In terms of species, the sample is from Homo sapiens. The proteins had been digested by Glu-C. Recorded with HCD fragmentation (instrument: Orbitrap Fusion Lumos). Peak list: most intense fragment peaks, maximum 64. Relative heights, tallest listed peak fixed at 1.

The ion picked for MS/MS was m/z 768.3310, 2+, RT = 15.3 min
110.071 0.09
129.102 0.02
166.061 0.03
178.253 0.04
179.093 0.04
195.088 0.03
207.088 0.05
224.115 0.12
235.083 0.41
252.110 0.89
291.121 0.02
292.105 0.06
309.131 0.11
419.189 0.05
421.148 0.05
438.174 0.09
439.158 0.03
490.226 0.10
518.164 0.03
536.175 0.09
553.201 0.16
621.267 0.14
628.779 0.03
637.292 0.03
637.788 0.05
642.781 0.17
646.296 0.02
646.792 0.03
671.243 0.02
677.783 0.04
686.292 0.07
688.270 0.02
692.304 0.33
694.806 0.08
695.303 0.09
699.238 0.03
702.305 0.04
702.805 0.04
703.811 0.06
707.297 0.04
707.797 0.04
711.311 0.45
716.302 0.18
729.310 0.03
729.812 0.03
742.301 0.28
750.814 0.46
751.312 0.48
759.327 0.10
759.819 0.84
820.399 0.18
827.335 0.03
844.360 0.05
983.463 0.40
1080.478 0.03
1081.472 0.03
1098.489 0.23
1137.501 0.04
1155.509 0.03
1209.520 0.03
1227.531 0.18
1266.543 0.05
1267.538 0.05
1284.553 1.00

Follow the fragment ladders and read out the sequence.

The precursor is at m/z 768.3310, its charge is 2+, and its neutral mass is 1534.647 Da.

y series from the C-terminal end, starting value H2O + H+ (19.018):
y? 419.189: +400.171 = a stretch of undetermined residues
y? 490.226: +71.037 = A
y? 621.267: +131.041 = M
y? 692.304: +71.037 = A
y? 820.399: +128.095 = K
y? 983.463: +163.064 = Y
y? 1098.489: +115.026 = D
y? 1227.531: +129.042 = E
y? 1284.553: +57.022 = G
The whole peptide (MH+) lies 251.10 above the last y ion, matching perhaps H + N (order unknown)

From a start of one proton (1.007), the b ions read from the N-terminal end:
b2 252.110: +251.103 = perhaps H + N (order unknown)
b3 309.131: +57.021 = G
b4 438.174: +129.043 = E
b5 553.201: +115.027 = D
b7 844.360: +291.159 = perhaps K + Y (order unknown)

The steps fix [gap 251.103]GEDYKAMA[gap 400.171], where a mass stands for residues that they leave open.

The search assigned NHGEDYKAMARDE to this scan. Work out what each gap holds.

Gap 251.103 -> NH (251.102)
Gap 400.171 -> RDE (400.171)
The whole peptide comes to 1534.647 Da, against 1534.647 measured.

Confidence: 99%
Fragment matches: {"y_3": 419.189, "y_4": 490.226, "y_5": 621.267, "y_6": 692.304, "y_7": 820.399, "y_8": 983.463, "y_9": 1098.489, "y_10": 1227.531, "y_11": 1284.553, "y_11++": 642.781, "y_12++": 711.311, "b_2": 252.110, "b_3": 309.131, "b_4": 438.174, "b_5": 553.201, "b_7": 844.360, "b_11++": 637.292, "b_12++": 694.806, "y_9-H2O": 1080.478, "y_9-NH3": 1081.472, "y_10-H2O": 1209.520, "y_11-H2O": 1266.543, "y_11-NH3": 1267.538, "y_12-H2O++": 702.305, "b_2-NH3": 235.083, "b_3-H2O": 291.121, "b_3-NH3": 292.105, "b_4-NH3": 421.148, "b_5-NH3": 536.175, "b_6-NH3": 699.238, "b_7-NH3": 827.335, "b_11-NH3++": 628.779, "b_12-NH3++": 686.292, "a_2": 224.115, "p-H2O++": 759.327, "p-NH3++": 759.819, "int. HG": 195.088, "int. HGED": 439.158, "imm H": 110.071, "b_11++ isotope": 637.788, "b_12++ isotope": 695.303, "y_12-H2O++ isotope": 702.805}